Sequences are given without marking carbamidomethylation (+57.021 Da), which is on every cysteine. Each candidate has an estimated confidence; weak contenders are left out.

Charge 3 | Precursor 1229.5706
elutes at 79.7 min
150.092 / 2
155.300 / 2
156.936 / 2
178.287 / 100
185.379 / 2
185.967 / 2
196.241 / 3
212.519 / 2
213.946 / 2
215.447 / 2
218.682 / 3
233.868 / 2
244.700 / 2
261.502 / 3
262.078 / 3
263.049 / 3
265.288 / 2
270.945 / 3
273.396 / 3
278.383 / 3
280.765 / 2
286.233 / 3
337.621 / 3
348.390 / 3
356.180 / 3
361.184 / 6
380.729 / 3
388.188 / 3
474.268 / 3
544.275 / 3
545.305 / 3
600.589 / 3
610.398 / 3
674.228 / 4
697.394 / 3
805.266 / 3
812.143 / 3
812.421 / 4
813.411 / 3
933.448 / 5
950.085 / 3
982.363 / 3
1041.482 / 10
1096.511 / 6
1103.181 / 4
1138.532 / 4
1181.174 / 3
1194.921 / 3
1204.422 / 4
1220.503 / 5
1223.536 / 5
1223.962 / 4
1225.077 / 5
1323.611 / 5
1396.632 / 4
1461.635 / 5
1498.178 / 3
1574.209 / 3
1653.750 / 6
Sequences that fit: {"DQMVGPWQVPVANCAVTTASLDSYYGEAMAIGER": "90%"}
Modified residues: only the fixed ones
Precursor mass error: +1.3 ppm
Share of listed intensity explained: 18%
Backbone bonds with an ion: 9 of 33
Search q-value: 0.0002
Precursor neutral mass: 3685.690 Da
Stretches of unproven order: D1-V9, V11-A15, V16-L21, D22-Y24, G26-M29, G32-R34
Peak identities: 361.184 = y3; 474.268 = y4; 545.305 = y5; 933.448 = y9; 1096.511 = y10; 1461.635 = y13; 1323.611 = y25^2; 1041.482 = b9; 1138.532 = b10; 1653.750 = b15

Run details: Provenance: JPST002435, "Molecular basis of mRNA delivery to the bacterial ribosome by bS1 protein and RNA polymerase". The sample derives from Escherichia coli. Conditions of this sample: fraction: peptide SEC fraction 6. The protease used was trypsin. Acquired on Orbitrap Fusion Lumos with HCD.